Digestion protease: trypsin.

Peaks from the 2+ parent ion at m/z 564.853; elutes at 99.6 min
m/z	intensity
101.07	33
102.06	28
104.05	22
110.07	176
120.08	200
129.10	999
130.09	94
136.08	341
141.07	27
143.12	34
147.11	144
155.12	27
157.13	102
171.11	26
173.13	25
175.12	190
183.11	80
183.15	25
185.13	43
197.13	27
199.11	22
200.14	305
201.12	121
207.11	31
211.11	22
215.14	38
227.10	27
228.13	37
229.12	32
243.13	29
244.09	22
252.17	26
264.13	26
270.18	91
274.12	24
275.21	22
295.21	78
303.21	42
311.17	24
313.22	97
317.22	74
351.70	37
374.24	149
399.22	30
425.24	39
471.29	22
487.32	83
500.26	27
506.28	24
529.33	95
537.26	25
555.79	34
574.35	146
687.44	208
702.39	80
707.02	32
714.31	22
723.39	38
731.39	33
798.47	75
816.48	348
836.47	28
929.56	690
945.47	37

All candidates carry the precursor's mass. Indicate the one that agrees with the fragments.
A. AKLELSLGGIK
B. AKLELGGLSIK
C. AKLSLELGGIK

Which one? A, AKLELSLGGIK.

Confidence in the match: very strong
Peak assignments:
102.06	imm(E)
129.10	y1-18
130.09	y1-17
143.12	int. LG-28
147.11	y1
171.11	int. LG
173.13	int. LS-28
183.11	b2-17
200.14	b2
201.12	int. LS
215.14	int. LE-28
228.13	int. LGG
243.13	int. LE
295.21	b3-18
313.22	b3
317.22	y3
374.24	y4
425.24	b4-17
487.32	y5
529.33	y10^2
574.35	y6
687.44	y7
798.47	y8-18
816.48	y8
929.56	y9